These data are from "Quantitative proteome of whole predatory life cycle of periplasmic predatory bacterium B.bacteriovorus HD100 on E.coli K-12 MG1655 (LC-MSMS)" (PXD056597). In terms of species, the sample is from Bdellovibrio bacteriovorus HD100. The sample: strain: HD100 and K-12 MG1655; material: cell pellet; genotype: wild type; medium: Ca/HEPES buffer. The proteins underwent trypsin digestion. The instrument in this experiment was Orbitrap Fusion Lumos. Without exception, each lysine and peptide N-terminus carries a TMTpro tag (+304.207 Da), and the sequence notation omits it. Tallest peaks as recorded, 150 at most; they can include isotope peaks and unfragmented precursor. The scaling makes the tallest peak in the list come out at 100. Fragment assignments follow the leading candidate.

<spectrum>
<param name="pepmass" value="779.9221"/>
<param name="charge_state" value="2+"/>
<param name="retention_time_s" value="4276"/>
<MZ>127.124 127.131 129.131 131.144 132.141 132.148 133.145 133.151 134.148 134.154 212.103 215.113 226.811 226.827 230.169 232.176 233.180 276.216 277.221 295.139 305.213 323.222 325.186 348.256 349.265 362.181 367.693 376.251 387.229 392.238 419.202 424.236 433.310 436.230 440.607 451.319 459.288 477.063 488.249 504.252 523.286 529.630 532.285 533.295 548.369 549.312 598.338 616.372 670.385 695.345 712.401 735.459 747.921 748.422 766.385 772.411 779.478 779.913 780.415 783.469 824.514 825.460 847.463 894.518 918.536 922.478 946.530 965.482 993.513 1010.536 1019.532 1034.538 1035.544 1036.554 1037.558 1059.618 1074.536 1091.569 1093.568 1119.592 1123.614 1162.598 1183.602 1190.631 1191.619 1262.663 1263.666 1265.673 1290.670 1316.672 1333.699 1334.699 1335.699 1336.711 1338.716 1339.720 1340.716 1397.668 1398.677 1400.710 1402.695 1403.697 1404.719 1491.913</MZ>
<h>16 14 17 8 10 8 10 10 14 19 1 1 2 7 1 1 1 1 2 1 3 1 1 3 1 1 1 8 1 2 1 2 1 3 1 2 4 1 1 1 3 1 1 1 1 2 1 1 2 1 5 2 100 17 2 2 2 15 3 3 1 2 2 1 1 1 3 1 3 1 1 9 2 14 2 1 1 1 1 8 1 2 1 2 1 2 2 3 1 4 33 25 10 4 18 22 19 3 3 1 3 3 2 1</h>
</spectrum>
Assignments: {"436.230": "y4", "549.312": "y5 +I", "825.460": "y7 +LY", "1036.554": "y9 +PN", "376.251": "b1 +A", "523.286": "b2 +M(+15.99)", "847.463": "b5 +PNL", "1010.536": "b6 +Y", "1123.614": "b7 +I", "215.113": "y2-17", "362.181": "y3-17", "419.202": "y4-17", "532.285": "y5-17", "695.345": "y6-17", "922.478": "y8-17", "1019.532": "y9-17", "1119.592": "y10-64", "459.288": "b2-64", "670.385": "b4-64", "783.469": "b5-64", "946.530": "b6-64", "1059.618": "b7-64", "348.256": "a1", "747.921": "prec-64(2+)", "305.213": "tag ion", "127.124": "reporter", "127.131": "reporter", "129.131": "reporter", "131.144": "reporter", "132.141": "reporter", "132.148": "reporter", "133.145": "reporter", "133.151": "reporter", "134.148": "reporter", "134.154": "reporter", "748.422": "prec-64(2+) 13C", "1037.558": "y9 13C"}
Best candidate: AM(+15.99)PNLYIGFGR (near certain, 99%)
Chemical formula: C65[13C]7H112N16[15N]2O18S
Calculated monoisotopic mass: 1557.8298 Da
Error: -0.1 ppm
Matched intensity: 56%
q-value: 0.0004
Protein match: Porin (Bd0425, Q6MQN6)
Location: 110-120
Taxon: Bdellovibrio bacteriovorus